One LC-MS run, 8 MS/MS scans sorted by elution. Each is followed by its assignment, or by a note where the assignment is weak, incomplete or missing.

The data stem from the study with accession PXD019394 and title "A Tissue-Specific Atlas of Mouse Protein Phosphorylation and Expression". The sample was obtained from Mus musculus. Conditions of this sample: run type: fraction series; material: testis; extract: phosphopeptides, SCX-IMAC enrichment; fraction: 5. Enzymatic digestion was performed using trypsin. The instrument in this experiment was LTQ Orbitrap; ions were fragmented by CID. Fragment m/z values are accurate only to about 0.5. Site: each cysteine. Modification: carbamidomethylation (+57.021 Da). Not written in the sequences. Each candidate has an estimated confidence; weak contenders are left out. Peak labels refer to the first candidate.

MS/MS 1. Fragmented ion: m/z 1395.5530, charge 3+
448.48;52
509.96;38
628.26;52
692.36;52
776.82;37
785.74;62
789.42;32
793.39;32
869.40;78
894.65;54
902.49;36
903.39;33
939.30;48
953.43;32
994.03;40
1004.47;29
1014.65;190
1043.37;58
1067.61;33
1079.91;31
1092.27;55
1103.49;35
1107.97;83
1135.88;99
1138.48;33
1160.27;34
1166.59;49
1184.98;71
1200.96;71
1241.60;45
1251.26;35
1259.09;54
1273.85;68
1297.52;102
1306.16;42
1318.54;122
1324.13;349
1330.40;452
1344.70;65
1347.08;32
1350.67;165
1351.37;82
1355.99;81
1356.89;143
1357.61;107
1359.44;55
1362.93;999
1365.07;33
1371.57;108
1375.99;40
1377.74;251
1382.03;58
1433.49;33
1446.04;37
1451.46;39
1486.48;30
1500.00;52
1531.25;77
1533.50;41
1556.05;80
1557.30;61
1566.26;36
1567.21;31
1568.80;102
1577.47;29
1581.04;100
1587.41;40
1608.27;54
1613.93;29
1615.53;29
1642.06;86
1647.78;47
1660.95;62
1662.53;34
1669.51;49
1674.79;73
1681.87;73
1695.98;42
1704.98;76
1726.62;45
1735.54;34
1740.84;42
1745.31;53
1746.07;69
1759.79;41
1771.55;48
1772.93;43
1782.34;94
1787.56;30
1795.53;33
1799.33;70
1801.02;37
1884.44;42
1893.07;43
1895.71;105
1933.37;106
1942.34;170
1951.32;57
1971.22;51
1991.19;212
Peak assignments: 1004.47 (y9), 1782.34 (y15), 1184.98 (y22²⁺), 1067.61 (b9), 1259.09 (b24²⁺), 1933.37 (b35²⁺), 1991.19 (b36²⁺), 1014.65 (y19-H3PO4²⁺), 1135.88 (y22-H3PO4²⁺), 1446.04 (y28-H3PO4²⁺), 1745.31 (y33-H3PO4²⁺), 1568.80 (b14-NH3), 1884.44 (b35-H3PO4²⁺), 1362.93 (parent-H3PO4³⁺)
Leading candidate: FTGYQTIQQQSSSETEGEGGNTADAS[+79.9663]S[+79.9663]EEEGDRVEDGK picked at isotope +1
Chance of being right: 40%
Runners-up: FTGYQTIQQQSSSETEGEGGNT[+79.9663]ADASS[+79.9663]EEEGDRVEDGK picked at isotope +1, 15%; FTGYQTIQQQSSSETEGEGGNT[+79.9663]ADAS[+79.9663]SEEEGDRVEDGK picked at isotope +1, 15%
Too few site-determining ions to place the modification firmly.

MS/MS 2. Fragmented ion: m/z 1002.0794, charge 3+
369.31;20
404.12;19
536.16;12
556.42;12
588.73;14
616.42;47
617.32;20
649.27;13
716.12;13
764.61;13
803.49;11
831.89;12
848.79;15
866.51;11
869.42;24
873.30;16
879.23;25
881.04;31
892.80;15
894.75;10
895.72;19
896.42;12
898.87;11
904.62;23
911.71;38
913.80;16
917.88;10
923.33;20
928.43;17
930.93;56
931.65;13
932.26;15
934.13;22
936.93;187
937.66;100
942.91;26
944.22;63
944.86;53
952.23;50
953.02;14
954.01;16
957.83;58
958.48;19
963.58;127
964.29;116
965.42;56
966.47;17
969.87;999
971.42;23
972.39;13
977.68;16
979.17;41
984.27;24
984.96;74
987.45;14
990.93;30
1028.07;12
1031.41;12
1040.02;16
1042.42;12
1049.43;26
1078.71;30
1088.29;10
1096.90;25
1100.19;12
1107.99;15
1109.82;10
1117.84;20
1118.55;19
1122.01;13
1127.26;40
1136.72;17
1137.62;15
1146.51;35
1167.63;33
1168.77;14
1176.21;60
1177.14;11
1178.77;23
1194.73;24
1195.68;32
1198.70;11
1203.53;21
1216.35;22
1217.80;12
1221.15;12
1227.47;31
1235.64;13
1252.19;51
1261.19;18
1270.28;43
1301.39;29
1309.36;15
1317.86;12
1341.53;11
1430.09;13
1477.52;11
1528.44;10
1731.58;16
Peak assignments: 616.42 (y6), 1176.21 (y20²⁺), 963.58 (b16²⁺), 934.13 (y17-H3PO4²⁺), 971.42 (b17-H3PO4²⁺), 1194.73 (b21-H3PO4²⁺), 1252.19 (b22-H3PO4²⁺), 969.87 (parent-H3PO4³⁺), 617.32 (y6 isotope)
Leading candidate: S[+79.9663]SGLQTPECLS[+79.9663]REGS[+79.9663]PIPHDPDLGSK
Chance of being right: 50%
Runners-up: SS[+79.9663]GLQTPECLS[+79.9663]REGS[+79.9663]PIPHDPDLGSK, 15%; S[+79.9663]SGLQT[+79.9663]PECLSREGS[+79.9663]PIPHDPDLGSK, 15%; SSGLQT[+79.9663]PECLS[+79.9663]REGS[+79.9663]PIPHDPDLGSK, 10%
Too few site-determining ions to place the modification firmly.

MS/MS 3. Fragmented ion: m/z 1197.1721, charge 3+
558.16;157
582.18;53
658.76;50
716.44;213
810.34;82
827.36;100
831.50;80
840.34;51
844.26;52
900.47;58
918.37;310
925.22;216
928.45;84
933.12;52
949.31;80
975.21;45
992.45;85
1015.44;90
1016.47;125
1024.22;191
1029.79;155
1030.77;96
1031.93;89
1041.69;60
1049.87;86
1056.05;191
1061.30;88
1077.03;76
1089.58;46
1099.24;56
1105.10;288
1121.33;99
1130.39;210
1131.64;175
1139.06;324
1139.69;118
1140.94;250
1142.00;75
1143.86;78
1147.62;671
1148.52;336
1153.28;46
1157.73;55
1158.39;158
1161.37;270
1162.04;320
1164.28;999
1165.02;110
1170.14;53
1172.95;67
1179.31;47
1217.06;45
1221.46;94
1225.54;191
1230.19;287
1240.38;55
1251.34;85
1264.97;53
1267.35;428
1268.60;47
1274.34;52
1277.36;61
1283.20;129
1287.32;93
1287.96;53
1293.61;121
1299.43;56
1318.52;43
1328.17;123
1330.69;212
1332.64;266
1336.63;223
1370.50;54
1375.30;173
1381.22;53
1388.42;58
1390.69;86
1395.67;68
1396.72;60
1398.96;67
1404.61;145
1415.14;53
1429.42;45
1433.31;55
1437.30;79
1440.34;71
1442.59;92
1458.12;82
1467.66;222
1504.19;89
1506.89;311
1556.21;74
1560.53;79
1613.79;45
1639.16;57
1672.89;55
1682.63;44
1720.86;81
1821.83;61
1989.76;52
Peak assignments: 558.16 (y5), 716.44 (y7), 831.50 (y8), 918.37 (y9), 1330.69 (y13), 1560.53 (y15), 1029.79 (y20²⁺), 1162.04 (y22²⁺), 1390.69 (y26²⁺), 582.18 (b4), 810.34 (b6), 925.22 (b7), 1024.22 (b8), 1139.06 (b9), 1267.35 (b10), 1015.44 (b17²⁺), 1336.63 (b23²⁺), 1225.54 (y12-H2O), 1442.59 (y14-NH3), 827.36 (b7-H3PO4), 1433.31 (b12-H3PO4), 1221.46 (b21-H2O²⁺), 1287.32 (b23-H3PO4²⁺), 1388.42 (b25-H3PO4²⁺), 1467.66 (b27-H3PO4²⁺), 1121.33 (b9-H2O or b19-H2O²⁺), 1130.39 (y11 or b19²⁺), 1164.28 (parent-H3PO4³⁺)
Leading candidate: REES[+79.9663]PMDVDQPS[+79.9663]PSAQDTQ[+0.9840]SIVISDGTPQGEK
Chance of being right: 60%
Runners-up: REES[+79.9663]PMDVDQPS[+79.9663]PSAQDTQSIVISDGTPQGEK picked at isotope +1, 15%; REES[+79.9663]PMDVDQPS[+79.9663]PSAQ[+0.9840]DTQSIVISDGTPQGEK, 10%
A deamidated peptide is hard to tell from a heavier isotope of the unmodified one.

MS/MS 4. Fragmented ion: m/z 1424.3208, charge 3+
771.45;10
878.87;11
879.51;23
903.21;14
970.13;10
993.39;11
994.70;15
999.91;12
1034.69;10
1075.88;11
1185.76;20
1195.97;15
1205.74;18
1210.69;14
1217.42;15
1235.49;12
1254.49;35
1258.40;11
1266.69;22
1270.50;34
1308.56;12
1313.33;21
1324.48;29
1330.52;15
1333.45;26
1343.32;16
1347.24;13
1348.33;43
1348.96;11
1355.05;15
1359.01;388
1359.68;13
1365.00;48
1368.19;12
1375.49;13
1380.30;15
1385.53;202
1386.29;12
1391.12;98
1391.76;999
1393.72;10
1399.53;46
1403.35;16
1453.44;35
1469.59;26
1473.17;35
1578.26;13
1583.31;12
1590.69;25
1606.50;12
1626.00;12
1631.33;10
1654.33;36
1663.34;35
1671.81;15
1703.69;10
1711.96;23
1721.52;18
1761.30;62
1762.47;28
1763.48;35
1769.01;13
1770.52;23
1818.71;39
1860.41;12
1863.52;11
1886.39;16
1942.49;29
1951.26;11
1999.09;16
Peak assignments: 1254.49 (y23²⁺), 1761.30 (y32²⁺), 1818.71 (y33²⁺), 1348.33 (y25-H3PO4²⁺), 1469.59 (y27-H3PO4²⁺), 1590.69 (y29-H3PO4²⁺), 1711.96 (y32-H3PO4²⁺), 1333.45 (b38-H3PO4³⁺), 1391.76 (parent-H3PO4³⁺)
Leading candidate: AFEDTADDAGELIEERPPFPAATAPLAQPERGS[+79.9663]LGS[+79.9663]LDR picked at isotope +1
Chance of being right: 35%
Runners-up: AFEDTADDAGELIEERPPFPAAT[+79.9663]APLAQPERGSLGS[+79.9663]LDR picked at isotope +1, 30%; AFEDTADDAGELIEERPPFPAAT[+79.9663]APLAQPERGS[+79.9663]LGSLDR picked at isotope +1, 25%
Too few site-determining ions to place the modification firmly.

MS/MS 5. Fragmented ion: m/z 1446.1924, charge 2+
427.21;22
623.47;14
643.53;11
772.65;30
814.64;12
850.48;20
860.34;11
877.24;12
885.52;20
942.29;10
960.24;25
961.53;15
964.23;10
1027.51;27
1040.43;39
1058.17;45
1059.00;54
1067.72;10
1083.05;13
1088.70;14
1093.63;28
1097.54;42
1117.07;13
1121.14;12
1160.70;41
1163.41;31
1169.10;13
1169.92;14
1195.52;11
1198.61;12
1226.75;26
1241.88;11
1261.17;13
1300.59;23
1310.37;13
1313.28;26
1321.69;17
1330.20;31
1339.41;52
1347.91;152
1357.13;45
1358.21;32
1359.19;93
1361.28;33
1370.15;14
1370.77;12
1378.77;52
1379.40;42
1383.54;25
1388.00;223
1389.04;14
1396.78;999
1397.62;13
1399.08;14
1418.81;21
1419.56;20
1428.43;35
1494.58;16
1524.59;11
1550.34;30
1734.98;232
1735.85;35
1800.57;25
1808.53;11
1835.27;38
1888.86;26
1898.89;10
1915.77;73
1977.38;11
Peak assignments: 885.52 (y8), 1097.54 (y10), 1226.75 (y11), 1734.98 (y16), 1915.77 (y17), 1160.70 (y21²⁺), 1330.20 (y24²⁺), 1378.77 (y13-H2O), 877.24 (b10-H3PO4), 1058.17 (b11-H3PO4), 1888.86 (b18-H2O), 1735.85 (y16 isotope)
Leading candidate: SSGTAS[+79.9663]SVAFT[+79.9663]PLQGLEIVNPQAAEKK picked at isotope +1
Chance of being right: 45%
Runners-up: SSGT[+79.9663]ASSVAFT[+79.9663]PLQGLEIVNPQAAEKK picked at isotope +1, 20%; S[+79.9663]SGTASSVAFT[+79.9663]PLQGLEIVNPQAAEKK picked at isotope +1, 10%; SSGTASS[+79.9663]VAFT[+79.9663]PLQGLEIVNPQAAEKK picked at isotope +1, 10%
Too few site-determining ions to place the modification firmly.

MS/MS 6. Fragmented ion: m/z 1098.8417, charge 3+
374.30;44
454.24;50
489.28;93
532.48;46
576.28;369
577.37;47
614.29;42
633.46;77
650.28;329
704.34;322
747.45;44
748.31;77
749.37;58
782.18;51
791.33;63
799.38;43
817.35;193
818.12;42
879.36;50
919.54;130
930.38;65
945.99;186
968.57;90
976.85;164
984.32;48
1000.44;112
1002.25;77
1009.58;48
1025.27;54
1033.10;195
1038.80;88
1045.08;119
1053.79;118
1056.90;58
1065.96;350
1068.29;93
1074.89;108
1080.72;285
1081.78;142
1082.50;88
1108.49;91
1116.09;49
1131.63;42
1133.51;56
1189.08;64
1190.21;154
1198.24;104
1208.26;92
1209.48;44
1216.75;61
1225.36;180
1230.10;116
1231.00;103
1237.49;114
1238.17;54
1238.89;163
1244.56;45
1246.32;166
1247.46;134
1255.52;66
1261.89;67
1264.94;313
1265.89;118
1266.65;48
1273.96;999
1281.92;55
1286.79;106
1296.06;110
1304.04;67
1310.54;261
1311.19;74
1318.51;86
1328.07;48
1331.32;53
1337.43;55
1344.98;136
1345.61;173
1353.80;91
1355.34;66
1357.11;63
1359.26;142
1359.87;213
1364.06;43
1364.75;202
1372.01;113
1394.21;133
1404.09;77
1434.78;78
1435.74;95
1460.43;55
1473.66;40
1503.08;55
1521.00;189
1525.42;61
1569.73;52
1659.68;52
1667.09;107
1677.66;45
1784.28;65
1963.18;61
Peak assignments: 489.28 (y5), 576.28 (y6), 704.34 (y7), 817.35 (y8), 930.38 (y9), 1131.63 (y11), 1244.56 (y12), 1225.36 (y24²⁺), 1273.96 (y25²⁺), 1364.06 (y26²⁺), 748.31 (b7), 1677.66 (b16), 1238.89 (b24²⁺), 1296.06 (b25²⁺), 1359.87 (b26²⁺), 799.38 (y8-H2O), 1569.73 (y31-H2O²⁺), 650.28 (b7-H3PO4), 747.45 (b8-H3PO4), 1108.49 (b11-H3PO4), 1473.66 (b14-H2O), 1659.68 (b16-H2O), 976.85 (b20-H3PO4²⁺), 1033.10 (b21-H3PO4²⁺), 1133.51 (b23-H3PO4²⁺), 1190.21 (b24-H3PO4²⁺), 1230.10 (b24-H2O²⁺), 1286.79 (b25-H2O²⁺), 1310.54 (b26-H3PO4²⁺), 1394.21 (b27-H2O²⁺), 1525.42 (b31-H3PO4²⁺), 1264.94 (y25-H2O²⁺ or y25-NH3²⁺), 1065.96 (parent-H3PO4³⁺), 577.37 (y6 isotope)
Leading candidate: HSVTAAT[+79.9663]PPPS[+79.9663]PTSGESGDLLSNLLQSPSSAK picked at isotope +1
Chance of being right: 30%
Runners-up: HSVTAATPPPS[+79.9663]PTS[+79.9663]GESGDLLSNLLQSPSSAK picked at isotope +1, 20%; HSVTAATPPPS[+79.9663]PTSGES[+79.9663]GDLLSNLLQSPSSAK picked at isotope +1, 10%; HSVTAATPPPS[+79.9663]PT[+79.9663]SGESGDLLSNLLQSPSSAK picked at isotope +1, 10%
Too few site-determining ions to place the modification firmly.

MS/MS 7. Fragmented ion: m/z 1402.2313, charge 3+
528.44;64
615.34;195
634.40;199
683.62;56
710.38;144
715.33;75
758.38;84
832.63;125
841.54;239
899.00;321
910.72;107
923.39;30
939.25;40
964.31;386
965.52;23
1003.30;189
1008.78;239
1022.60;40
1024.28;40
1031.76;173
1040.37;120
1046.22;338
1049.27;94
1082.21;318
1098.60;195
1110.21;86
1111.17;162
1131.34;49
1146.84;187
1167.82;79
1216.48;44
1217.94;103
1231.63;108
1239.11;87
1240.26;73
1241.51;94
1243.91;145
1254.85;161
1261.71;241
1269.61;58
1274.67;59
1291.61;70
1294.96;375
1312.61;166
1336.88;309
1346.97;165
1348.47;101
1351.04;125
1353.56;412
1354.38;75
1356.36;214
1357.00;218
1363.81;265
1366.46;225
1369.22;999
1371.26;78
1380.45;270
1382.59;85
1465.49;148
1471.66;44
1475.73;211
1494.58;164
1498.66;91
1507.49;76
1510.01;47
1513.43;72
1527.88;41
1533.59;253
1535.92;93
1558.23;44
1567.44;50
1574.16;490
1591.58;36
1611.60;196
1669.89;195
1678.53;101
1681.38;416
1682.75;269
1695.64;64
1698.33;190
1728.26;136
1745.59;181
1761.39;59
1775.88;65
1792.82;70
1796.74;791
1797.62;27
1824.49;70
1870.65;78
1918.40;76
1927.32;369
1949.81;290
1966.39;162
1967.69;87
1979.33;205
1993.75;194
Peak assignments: 1040.37 (y8), 1111.17 (y9), 1353.56 (y11), 1513.43 (y12), 1681.38 (y14), 1796.74 (y15), 899.00 (y15²⁺), 1927.32 (y16), 964.31 (y16²⁺), 1254.85 (y21²⁺), 1312.61 (y22²⁺), 1510.01 (y25²⁺), 1775.88 (y30²⁺), 1695.64 (b15), 1082.21 (b19²⁺), 1567.44 (y13-NH3), 1346.97 (y23-H3PO4²⁺), 1678.53 (b15-NH3), 1008.78 (b18-H2O²⁺), 1336.88 (b24-H2O²⁺), 1533.59 (b28-H3PO4²⁺), 1261.71 (b22²⁺ or b23-H3PO4²⁺), 1966.39 (b35-H3PO4²⁺ or y33²⁺), 1369.22 (parent-H3PO4³⁺), 1354.38 (y11 isotope), 1797.62 (y15 isotope)
Leading candidate: EAAERPSLEDSDLS[+79.9663]DS[+79.9663]GDELMDPACLEAEYDQGLCR picked at isotope +1
Chance of being right: 35%
Runners-up: EAAERPSLEDS[+79.9663]DLSDS[+79.9663]GDELMDPACLEAEYDQGLCR picked at isotope +1, 30%; EAAERPS[+79.9663]LEDSDLSDS[+79.9663]GDELMDPACLEAEYDQGLCR picked at isotope +1, 20%; EAAERPSLEDS[+79.9663]DLS[+79.9663]DSGDELMDPACLEAEYDQGLCR picked at isotope +1, 5%
Too few site-determining ions to place the modification firmly.

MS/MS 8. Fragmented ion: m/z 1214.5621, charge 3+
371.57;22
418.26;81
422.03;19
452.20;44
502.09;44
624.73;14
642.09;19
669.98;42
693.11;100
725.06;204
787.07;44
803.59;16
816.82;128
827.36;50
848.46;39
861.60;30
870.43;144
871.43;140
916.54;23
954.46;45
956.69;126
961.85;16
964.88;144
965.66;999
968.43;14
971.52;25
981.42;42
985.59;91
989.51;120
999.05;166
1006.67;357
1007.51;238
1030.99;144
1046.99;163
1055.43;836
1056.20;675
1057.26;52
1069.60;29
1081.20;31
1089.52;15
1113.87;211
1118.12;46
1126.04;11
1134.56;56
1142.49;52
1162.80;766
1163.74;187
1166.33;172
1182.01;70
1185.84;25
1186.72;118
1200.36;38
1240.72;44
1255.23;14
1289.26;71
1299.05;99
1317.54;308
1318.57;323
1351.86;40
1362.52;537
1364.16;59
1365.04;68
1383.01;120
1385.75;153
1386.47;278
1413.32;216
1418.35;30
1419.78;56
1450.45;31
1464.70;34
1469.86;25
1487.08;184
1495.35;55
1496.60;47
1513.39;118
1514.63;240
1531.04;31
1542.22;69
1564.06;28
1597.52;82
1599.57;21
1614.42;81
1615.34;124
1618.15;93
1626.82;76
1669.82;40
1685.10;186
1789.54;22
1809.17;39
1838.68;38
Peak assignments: 1113.87 (y10), 1531.04 (y14), 1618.15 (y15), 916.54 (y17²⁺), 965.66 (y18²⁺), 1318.57 (y24²⁺), 1386.47 (b26²⁺), 1514.63 (b28²⁺), 1166.33 (b33³⁺), 989.51 (b10-H2O)
Leading candidate: DGN[+0.9840]ACMEGNGTECLNSVITSTKTSELEKEAPLGK
Chance of being right: 15%
Runners-up: DGNACMEGNGTECLNSVITSTKTSELEKEAPLGK picked at isotope +1, 10%
A deamidated peptide is hard to tell from a heavier isotope of the unmodified one.